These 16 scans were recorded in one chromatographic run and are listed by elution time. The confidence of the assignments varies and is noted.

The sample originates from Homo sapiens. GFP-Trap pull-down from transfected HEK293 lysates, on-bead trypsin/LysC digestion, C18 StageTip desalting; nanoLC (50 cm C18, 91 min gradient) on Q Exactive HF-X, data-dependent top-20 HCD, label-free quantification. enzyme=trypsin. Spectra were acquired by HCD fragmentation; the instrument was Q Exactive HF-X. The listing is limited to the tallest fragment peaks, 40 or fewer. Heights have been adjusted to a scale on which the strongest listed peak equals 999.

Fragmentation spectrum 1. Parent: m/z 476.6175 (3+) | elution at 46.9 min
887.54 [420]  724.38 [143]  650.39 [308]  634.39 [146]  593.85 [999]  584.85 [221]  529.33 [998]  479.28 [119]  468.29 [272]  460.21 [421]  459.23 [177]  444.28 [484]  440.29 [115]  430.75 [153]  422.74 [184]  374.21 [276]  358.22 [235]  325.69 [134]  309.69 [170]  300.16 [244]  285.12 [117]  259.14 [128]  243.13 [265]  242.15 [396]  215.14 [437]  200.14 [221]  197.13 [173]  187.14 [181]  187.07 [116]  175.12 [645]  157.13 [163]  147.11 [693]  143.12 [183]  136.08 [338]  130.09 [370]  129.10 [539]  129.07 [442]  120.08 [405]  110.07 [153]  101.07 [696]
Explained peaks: y(1)+ +K (147.11) | y(4)+ +PPV (440.29) | y(6)+ +PP (634.39) | y(8)+ +PR (887.54) | y(8)++ (444.28) | y(10)++ +GL (529.33) | y(11)++ +E (593.85) | y(12)++ +L (650.39) | b(2)+ +GA (129.07) | b(3)+ +L (242.15) | y(1)-H2O+ (129.10) | y(1)-NH3+ (130.09) | y(11)-H2O++ (584.85) | a(2)+ (101.07) | int EG (187.07) | int PV (197.13) | int LE-CO (215.14) | int LE (243.13) | int LEG (300.16)
Suggested sequence: GALEGLPRPPPPVK
Confidence: very high, 99%
Molecular formula: C66H110N18O17 | Precursor error: +0.7 ppm | Intensity explained: 63%

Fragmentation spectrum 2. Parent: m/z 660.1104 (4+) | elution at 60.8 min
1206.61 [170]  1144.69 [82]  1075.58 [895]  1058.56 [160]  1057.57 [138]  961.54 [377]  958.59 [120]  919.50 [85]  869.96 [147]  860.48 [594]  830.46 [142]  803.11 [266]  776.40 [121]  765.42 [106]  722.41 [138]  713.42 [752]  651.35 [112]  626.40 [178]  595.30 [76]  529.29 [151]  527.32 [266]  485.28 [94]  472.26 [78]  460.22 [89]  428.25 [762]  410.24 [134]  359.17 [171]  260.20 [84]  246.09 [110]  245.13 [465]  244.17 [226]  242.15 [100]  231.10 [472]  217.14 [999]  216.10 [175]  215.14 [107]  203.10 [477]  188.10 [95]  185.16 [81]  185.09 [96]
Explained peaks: y(2)+ +LK (260.20) | y(4)++ +QV (244.17) | y(8)+ (958.59) | y(12)++ (722.41) | y(19)+++ (765.42) | y(20)+++ +L (803.11) | b(2)+ +TE (231.10) | a(2)+ (203.10)
Suggested sequence: TELESLKHQQDALWTEKLQVLK
Confidence: high, 90%
Molecular formula: C118H193N31O37 | Precursor error: -1.8 ppm | Intensity explained: 19%
Probably co-isolated: IMNTFSVVPSPK [z=2] - b(2)+ (245.13) | b(3)+ (359.17) | y(4)+ (428.25) | b(4)+ (460.22) | y(5)+ (527.32) | y(7)+ (713.42) | y(8)+ (860.48) | y(9)+ (961.54) | y(10)+ (1075.58) | y(11)+ (1206.61)

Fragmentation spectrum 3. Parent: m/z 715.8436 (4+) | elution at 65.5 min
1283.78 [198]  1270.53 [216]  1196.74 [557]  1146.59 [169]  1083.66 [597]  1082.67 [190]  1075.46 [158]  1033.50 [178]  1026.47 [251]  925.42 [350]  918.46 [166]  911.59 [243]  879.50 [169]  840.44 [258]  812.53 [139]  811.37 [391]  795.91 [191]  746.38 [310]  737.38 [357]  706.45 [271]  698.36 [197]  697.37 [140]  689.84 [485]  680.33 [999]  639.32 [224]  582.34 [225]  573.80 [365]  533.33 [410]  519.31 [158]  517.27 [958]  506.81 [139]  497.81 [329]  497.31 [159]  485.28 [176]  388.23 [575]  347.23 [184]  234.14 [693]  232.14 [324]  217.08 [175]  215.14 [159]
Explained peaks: y(2)+ +GR (232.14) | y(4)+ +GV (388.23) | y(5)+ +E (517.27) | y(6)+ +Y (680.33) | y(7)+ +M (811.37) | y(8)+ +N (925.42) | y(9)+ +T (1026.47) | y(11)+ +DE (1270.53) | b(9)+ (1033.50) | b(10)+ +I (1146.59) | b(10)++ (573.80) | b(11)++ +M (639.32) | b(12)++ +T (689.84) | b(13)++ +L (746.38) | b(14)++ +V (795.91) | b(13)-H2O++ (737.38) | int LT (215.14) | int TD (217.08)
Suggested sequence: KHAHLTDTEIMTLVDETNMYEGVGR
Confidence: very high, 99%
Molecular formula: C121H194N34O42S2 | Precursor error: -2.7 ppm | Intensity explained: 54%

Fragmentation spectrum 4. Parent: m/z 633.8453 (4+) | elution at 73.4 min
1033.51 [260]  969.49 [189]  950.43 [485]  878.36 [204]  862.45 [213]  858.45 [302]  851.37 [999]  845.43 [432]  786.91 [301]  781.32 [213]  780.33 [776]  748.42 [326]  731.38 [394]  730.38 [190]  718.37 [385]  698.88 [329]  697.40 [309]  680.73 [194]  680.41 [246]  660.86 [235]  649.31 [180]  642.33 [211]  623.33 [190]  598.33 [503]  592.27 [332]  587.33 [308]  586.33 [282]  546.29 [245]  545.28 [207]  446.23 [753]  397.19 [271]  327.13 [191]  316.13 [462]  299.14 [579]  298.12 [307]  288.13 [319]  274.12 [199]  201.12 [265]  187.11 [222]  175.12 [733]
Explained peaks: y(1)+ +R (175.12) | y(10)++ (587.33) | y(11)++ +F (660.86) | y(12)++ +D (718.37) | b(5)+ (598.33) | b(6)+ +V (697.40) | b(16)-H2O++ (862.45)
Suggested sequence: RVVNEVLSTVDFVAPDDRVVFR
Confidence: high, 90%
Molecular formula: C113H182N32O34 | Precursor error: +1.0 ppm | Intensity explained: 20%

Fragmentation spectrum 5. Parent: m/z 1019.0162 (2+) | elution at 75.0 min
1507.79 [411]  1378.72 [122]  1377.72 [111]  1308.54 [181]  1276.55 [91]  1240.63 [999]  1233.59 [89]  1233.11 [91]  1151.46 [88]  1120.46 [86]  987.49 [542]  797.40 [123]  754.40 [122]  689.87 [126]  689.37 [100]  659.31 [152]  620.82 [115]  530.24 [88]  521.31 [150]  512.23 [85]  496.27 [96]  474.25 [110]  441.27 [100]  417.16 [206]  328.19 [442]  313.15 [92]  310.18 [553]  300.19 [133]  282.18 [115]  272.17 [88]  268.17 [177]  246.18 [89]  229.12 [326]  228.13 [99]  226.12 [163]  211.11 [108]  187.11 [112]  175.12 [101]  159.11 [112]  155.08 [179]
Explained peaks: y(1)+ +R (175.12) | y(2)+ +P (272.17) | y(4)+ +AM (474.25) | y(9)+ (987.49) | y(12)+ +PGV (1240.63) | y(12)++ (620.82) | y(15)+ +PGL (1507.79) | y(15)++ (754.40) | b(2)+ +ID (229.12) | b(5)+ +TEA (530.24) | b(8)+ +PGL (797.40) | b(2)-H2O+ (211.11) | b(5)-H2O+ (512.23) | int PG (155.08) | int APG (226.12) | int PGL (268.17) | int DTEA (417.16) | int PGLPGV (521.31)
Suggested sequence: IDTEAPGLPGVPVTTDAMPR
Confidence: high, 90%
Molecular formula: C88H145N23O30S | Precursor error: -3.4 ppm | Intensity explained: 56%

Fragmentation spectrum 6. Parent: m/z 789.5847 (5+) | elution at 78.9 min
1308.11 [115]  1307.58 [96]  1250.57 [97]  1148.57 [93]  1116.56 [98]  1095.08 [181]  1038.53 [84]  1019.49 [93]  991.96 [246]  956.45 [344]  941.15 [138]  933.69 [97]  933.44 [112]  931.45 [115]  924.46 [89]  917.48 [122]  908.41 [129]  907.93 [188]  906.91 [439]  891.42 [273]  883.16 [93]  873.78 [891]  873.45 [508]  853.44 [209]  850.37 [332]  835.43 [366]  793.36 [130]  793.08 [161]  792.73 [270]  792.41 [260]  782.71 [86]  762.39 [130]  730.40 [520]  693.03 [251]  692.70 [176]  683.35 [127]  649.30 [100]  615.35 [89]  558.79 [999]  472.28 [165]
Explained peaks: y(5)+ (649.30) | y(6)+ +L (762.39) | y(7)+ +E (891.42) | y(9)+ +PK (1116.56) | y(9)++ (558.79) | y(20)+++ (782.71) | y(22)+++ +LV (853.44)
Suggested sequence: TLNSSAASQHPEYLVSPDPEHLEPIDPKELLEECR
Confidence: low, 60%
Runners-up: another sequence or form (low, 40%)

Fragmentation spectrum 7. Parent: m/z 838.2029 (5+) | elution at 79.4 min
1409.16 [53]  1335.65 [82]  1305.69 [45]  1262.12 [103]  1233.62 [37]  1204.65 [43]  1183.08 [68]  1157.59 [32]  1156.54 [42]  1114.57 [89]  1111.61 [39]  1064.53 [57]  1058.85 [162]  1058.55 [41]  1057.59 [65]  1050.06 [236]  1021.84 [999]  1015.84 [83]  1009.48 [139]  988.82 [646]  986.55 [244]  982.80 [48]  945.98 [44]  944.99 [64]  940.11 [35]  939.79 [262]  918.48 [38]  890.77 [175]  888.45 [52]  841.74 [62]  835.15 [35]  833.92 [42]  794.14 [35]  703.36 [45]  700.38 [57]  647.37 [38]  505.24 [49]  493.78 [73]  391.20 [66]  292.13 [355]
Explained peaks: y(7)+ (918.48) | y(15)++ (888.45) | y(16)++ +L (944.99) | y(18)++ +PI (1050.06) | y(18)+++ (700.38) | y(21)++ +SGA (1157.59)
Suggested sequence: VNPSQTHNNM[Oxidation]YAWGQESGAPILTDDVSLQVFMDHLKK
Confidence: low, 60%
Runners-up: another sequence or form (low, 40%)
Probably co-isolated: VETGVLKPGMVVTFAPVNVTTEVK [z=3] - y(9)+ (986.55) | y(10)+ (1057.59) | b(11)+ (1111.61) | y(11)+ (1204.65)

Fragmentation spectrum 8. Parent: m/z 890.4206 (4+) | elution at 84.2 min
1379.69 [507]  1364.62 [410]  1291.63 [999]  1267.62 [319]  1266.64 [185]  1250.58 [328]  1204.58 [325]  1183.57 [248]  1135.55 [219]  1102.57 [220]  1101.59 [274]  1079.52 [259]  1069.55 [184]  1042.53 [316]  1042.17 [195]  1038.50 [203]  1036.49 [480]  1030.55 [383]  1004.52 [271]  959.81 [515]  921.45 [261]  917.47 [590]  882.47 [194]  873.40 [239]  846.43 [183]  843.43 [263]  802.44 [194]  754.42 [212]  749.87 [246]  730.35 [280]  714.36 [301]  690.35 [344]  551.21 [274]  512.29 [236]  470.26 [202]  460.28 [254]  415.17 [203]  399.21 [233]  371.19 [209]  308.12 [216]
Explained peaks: y(3)+ +HSR (399.21) | y(4)+ +L (512.29) | y(6)+ +EI (754.42) | y(7)+ +Q (882.47) | y(10)+ +DDA (1183.57) | y(12)+ +PV (1379.69) | y(12)++ (690.35) | y(15)++ +LQA (846.43) | y(24)+++ (959.81) | b(3)+ +SGY (308.12) | b(5)+ +QD (551.21) | int QEI (371.19)
Suggested sequence: SGYQDMPEYENFRHLLQAPVDDAQEILHSR
Confidence: high, 90%
Molecular formula: C155H232N44O51S | Precursor error: -2.8 ppm | Intensity explained: 28%
Probably co-isolated: NNWNDVDDFNWLAR [z=2] - b(3)+ (415.17) | y(7)+ (921.45) | y(8)+ (1036.49) | y(9)+ (1135.55) | y(10)+ (1250.58) | y(11)+ (1364.62)

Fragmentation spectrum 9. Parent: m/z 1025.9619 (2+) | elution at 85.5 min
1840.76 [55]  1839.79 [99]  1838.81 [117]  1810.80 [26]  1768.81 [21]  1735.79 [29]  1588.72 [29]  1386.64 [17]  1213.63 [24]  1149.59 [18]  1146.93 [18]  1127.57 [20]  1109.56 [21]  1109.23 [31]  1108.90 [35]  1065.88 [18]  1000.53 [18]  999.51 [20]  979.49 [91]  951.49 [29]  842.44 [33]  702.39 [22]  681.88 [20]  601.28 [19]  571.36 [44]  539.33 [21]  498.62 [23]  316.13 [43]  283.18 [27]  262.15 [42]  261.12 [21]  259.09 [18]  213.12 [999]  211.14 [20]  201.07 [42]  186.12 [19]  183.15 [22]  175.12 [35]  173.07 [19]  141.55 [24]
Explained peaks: y(2)+ +PP (213.12) | y(3)+ +C (316.13) | b(6)+ (601.28) | b(9)+ +LQH (979.49) | b(12)+ +PYF (1386.64) | b(14)+ +SD (1588.72) | b(15)+ +F (1735.79) | b(16)+ +C (1838.81) | a(9)+ (951.49) | a(16)+ (1810.80) | int CP-CO (173.07) | int CP (201.07) | int EE (259.09) | int PY (261.12)
Suggested sequence: ISAEEALQHPYFSDFCPP
Confidence: high, 90%
Molecular formula: C94H131N21O29S | Precursor error: -2.4 ppm | Intensity explained: 67%

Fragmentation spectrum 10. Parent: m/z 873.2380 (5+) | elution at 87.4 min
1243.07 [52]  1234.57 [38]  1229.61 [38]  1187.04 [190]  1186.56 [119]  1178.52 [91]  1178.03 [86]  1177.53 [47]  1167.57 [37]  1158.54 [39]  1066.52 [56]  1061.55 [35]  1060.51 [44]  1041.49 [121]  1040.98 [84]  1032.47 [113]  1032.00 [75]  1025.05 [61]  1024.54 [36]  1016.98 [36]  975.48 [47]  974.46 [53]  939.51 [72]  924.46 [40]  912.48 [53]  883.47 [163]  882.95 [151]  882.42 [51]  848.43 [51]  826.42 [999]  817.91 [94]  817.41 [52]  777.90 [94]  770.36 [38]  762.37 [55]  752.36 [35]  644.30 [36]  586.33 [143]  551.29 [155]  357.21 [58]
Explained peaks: y(5)+ (586.33) | y(7)+ +FD (848.43) | y(9)+ +PD (1060.51) | y(14)++ (777.90) | y(15)++ +P (826.42) | y(15)+++ (551.29) | y(16)++ +I (882.95) | y(17)++ +I (939.51) | y(19)++ +GL (1024.54) | b(13)++ (817.91) | b(14)++ +E (882.42) | b(17)++ +TTD (1040.98) | b(20)++ +YAG (1186.56) | b(21)++ +L (1243.07) | y(15)-H2O++ (817.41) | b(12)-H2O++ (752.36) | b(16)-H2O++ (974.46) | b(17)-H2O++ (1032.00) | b(17)-NH3++ (1032.47) | b(20)-H2O++ (1177.53) | b(20)-NH3++ (1178.03) | b(21)-NH3++ (1234.57) | y(19)++ M+1 (1025.05) | b(17)++ M+1 (1041.49)
Suggested sequence: QHEDFVWLHDTLIETTDYAGLIIPPAPTKPDFDGPREK
Confidence: high, 90%
Molecular formula: C200H297N49O61 | Precursor error: -2.5 ppm | Intensity explained: 74%

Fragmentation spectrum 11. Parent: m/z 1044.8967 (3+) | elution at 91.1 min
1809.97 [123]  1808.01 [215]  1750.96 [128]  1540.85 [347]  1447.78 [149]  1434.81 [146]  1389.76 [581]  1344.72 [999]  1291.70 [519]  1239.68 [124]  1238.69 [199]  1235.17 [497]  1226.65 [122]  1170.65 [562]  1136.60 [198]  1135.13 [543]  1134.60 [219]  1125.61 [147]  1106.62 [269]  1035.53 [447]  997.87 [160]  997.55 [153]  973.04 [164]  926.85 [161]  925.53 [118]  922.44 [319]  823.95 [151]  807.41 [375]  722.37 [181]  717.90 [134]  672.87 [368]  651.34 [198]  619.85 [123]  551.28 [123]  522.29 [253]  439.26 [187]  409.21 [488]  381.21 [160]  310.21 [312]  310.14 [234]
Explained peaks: y(7)+ (807.41) | y(8)+ +D (922.44) | y(9)+ +L (1035.53) | y(10)+ +V (1134.60) | y(12)+ +PL (1344.72) | y(12)++ (672.87) | y(14)+ +PV (1540.85) | y(16)+ +PL (1750.96) | y(17)+ +G (1808.01) | y(18)++ +H (973.04) | y(21)++ +PVA (1106.62) | y(22)++ +G (1135.13) | y(23)++ +A (1170.65) | y(24)++ +E (1235.17) | y(25)++ +L (1291.70) | y(27)++ +PV (1389.76) | b(6)+ (551.28) | y(24)-NH3++ (1226.65) | int PDP (310.14) | int PVL (310.21) | int PDPV (409.21) | int PVLE (439.26) | int PDPVL (522.29) | int PDPVLE (651.34)
Suggested sequence: AAPDPVLEAGPVAHGPLPVPLVLDNGSFQVR
Confidence: very high, 99%
Molecular formula: C143H226N38O41 | Precursor error: -2.7 ppm | Intensity explained: 78%

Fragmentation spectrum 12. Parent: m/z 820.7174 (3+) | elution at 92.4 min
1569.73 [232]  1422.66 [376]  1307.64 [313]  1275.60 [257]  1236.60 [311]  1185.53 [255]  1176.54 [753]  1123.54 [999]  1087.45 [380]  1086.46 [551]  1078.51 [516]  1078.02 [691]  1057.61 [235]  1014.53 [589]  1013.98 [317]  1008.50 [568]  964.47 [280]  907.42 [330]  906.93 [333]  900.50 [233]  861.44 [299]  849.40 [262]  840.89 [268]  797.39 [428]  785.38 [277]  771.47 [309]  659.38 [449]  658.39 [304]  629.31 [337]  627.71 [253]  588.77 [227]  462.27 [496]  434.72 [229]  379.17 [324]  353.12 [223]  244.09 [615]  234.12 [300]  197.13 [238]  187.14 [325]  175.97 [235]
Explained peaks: y(5)+ (629.31) | y(10)+ (1176.54) | y(10)++ (588.77) | y(11)+ +V (1275.60) | b(3)+ +[Acetyl]-AQH (379.17) | b(7)+ (797.39) | b(8)++ +A (434.72) | b(10)+ +CD (1086.46) | b(11)+ +V (1185.53) | b(17)-H2O++ (907.42)
Suggested sequence: [Acetyl]-AQHFSLAACDVVGFDLDHTLCR
Confidence: high, 90%
Molecular formula: C107H162N30O33S2 | Precursor error: -2.4 ppm | Intensity explained: 25%
Probably co-isolated: GYKIPVIENLGATLDQFDAIDFSDNEIRK [z=4] - b(4)+ (462.27) | y(5)+ (659.38) | b(7)+ (771.47) | y(7)+ (861.44) | y(11)+ (1307.64)

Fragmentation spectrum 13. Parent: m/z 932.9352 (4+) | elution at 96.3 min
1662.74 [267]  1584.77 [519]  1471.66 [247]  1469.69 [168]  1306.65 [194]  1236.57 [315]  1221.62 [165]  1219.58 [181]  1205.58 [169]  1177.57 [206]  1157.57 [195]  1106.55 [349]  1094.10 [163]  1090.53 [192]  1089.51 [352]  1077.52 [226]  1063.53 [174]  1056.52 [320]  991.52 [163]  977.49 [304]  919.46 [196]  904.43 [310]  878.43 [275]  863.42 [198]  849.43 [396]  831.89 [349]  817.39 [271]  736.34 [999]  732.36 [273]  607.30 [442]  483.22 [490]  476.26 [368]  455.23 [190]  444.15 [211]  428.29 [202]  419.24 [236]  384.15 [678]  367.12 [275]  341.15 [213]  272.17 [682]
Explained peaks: y(2)+ +PR (272.17) | y(3)+ +F (419.24) | y(4)+ +G (476.26) | y(5)+ +M (607.30) | y(6)+ +E (736.34) | y(7)+ +L (849.43) | y(8)+ +Q (977.49) | y(14)+ (1662.74) | y(14)++ (831.89) | b(4)+ (384.15) | b(5)+ +V (483.22) | y(9)-NH3+ (1089.51) | b(4)-NH3+ (367.12) | b(19)-NH3++ (904.43) | a(5)+ (455.23) | int PEN (341.15) | int PENC (444.15)
Suggested sequence: DNPGVPGNAGPPSHIIGDEEIPENCLEQLEMGFPR
Confidence: high, 90%
Molecular formula: C160H246N44O55S2 | Precursor error: -3.5 ppm | Intensity explained: 56%

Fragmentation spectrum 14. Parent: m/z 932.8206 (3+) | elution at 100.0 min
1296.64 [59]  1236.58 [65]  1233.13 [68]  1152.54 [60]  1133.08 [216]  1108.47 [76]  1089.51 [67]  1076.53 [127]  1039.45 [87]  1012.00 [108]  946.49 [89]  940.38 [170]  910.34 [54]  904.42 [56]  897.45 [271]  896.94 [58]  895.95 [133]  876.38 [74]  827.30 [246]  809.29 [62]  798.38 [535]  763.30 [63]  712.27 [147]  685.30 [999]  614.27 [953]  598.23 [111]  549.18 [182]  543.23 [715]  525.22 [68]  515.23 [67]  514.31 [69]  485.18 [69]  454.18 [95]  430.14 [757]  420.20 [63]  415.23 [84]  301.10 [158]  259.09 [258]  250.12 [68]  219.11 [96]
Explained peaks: y(4)+ (420.20) | y(16)++ (895.95) | y(17)++ +T (946.49) | y(18)++ +M (1012.00) | y(19)++ +E (1076.53) | y(20)++ +L (1133.08) | y(22)++ +TV (1233.13) | b(2)+ +AF (219.11) | b(4)-H2O+ (415.23)
Suggested sequence: AFITVLEMTPVLGTEIINYRDGMGR
Confidence: high, 90%
Molecular formula: C124H202N32O37S2 | Precursor error: +1.8 ppm | Intensity explained: 13%

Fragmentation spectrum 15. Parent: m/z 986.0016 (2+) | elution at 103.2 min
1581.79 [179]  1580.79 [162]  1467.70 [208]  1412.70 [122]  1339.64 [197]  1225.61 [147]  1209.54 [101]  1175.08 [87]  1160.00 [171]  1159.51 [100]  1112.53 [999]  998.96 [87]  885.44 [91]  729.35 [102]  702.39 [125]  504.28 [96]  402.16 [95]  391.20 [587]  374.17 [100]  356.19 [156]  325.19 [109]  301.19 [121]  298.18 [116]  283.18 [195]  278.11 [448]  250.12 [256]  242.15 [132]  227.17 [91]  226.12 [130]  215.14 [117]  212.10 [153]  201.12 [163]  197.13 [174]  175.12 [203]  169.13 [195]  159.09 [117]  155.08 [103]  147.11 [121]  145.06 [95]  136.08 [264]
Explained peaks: y(1)+ +R (175.12) | y(9)+ (1112.53) | y(10)+ +I (1225.61) | y(11)+ +N (1339.64) | y(12)+ +Q (1467.70) | y(13)+ +I (1580.79) | b(2)+ +NY (278.11) | b(3)+ +I (391.20) | b(4)+ +I (504.28) | b(3)-NH3+ (374.17) | b(6)-NH3+ (729.35) | a(2)+ (250.12) | int PG (155.08) | int II (227.17) | int IQ (242.15) | int NIP (325.19) | int IQN (356.19) | Imm-Y (136.08) | Imm-W (159.09) | y(13)+ M+1 (1581.79)
Suggested sequence: NYIIQNIPGFWMTAFR
Confidence: high, 90%
Molecular formula: C94H135N23O22S | Precursor error: +0.7 ppm | Intensity explained: 65%

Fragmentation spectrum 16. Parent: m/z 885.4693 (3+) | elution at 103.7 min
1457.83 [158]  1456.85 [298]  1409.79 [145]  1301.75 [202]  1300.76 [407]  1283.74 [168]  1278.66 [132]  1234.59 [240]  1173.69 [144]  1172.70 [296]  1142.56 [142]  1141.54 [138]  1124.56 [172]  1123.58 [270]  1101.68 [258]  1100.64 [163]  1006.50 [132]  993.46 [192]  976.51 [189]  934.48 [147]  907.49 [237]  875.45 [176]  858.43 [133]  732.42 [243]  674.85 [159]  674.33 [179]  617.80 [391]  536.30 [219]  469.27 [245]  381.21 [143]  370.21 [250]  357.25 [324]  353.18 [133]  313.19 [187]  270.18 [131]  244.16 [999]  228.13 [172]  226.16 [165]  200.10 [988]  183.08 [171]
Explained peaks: y(2)+ +PK (244.16) | y(8)+ (875.45) | y(9)+ +T (976.51) | y(10)+ +F (1123.58) | b(9)+ (1006.50) | b(11)+ +VE (1234.59) | b(11)++ (617.80) | y(2)-H2O+ (226.16) | y(8)-NH3+ (858.43)
Suggested sequence: NNPVHTLTEVELLAFTSCLLSQPK
Confidence: high, 90%
Molecular formula: C118H192N30O37S | Precursor error: +2.8 ppm | Intensity explained: 28%